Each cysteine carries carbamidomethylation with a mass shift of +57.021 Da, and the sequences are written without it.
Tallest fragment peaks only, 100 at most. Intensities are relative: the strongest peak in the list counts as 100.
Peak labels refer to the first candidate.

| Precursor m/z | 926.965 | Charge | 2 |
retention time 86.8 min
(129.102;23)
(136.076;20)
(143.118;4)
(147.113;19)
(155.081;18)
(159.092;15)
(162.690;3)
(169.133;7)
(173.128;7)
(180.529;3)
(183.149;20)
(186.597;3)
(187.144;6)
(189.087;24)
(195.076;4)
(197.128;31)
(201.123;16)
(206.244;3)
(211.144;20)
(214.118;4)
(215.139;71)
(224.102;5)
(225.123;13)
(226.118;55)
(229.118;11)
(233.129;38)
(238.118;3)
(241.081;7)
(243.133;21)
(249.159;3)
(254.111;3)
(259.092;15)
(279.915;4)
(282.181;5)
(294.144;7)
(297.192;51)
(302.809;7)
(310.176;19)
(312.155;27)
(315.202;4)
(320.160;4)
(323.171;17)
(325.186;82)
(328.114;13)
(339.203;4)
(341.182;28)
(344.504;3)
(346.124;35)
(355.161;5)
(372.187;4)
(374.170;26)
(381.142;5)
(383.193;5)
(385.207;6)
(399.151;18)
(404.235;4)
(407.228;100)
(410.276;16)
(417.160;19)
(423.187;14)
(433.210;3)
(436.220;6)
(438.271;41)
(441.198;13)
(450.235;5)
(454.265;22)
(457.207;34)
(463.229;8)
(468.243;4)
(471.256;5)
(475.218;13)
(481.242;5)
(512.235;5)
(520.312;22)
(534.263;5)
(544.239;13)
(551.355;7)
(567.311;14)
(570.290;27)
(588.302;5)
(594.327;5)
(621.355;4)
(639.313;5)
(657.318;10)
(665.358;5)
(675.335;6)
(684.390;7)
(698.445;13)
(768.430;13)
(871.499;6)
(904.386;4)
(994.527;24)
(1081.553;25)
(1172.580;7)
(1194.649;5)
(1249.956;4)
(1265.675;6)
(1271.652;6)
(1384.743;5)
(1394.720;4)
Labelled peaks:
y1 +K	147.11
y2 +Y	310.18
y3 +P	407.23
y4 +L	520.31
y5 +T	621.36
y6 +F	768.43
y8 +PE	994.53
y9 +S	1081.55
y10 +L	1194.65
y11 +A	1265.68
y12 +E	1394.72
b2 +EI	243.13
y1-H2O	129.10
b2-H2O	225.12
b3-H2O	312.16
b4-H2O	441.20
a2	215.14
int(SEE-H2O)	328.11
int(SEE)	346.12
int(PEF)	374.17
int(SEEA)	417.16
int(PEFT)	475.22
int(PEFTL)	588.30
immonium Y	136.08
Best match: EISEEALSPEFTLPYK (99%)
PTMs: none; Theoretical neutral mass: 1851.9142 Da; Intensity explained: 37%; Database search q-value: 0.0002; Protein match: Pyruvate dehydrogenase E1 component subunit beta, mitochondrial (PDB1, P32473); Position in protein: 217-232; Precursor neutral mass: 1851.915 Da; Peptide ends: one end was not made by the enzyme; Order taken from the database: E1-I2, S3-E4, P9-E10

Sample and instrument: The specimen is from Saccharomyces cerevisiae. Recorded for this sample: medium: YPD. Protease used: trypsin. The measurements were made on Q Exactive HF.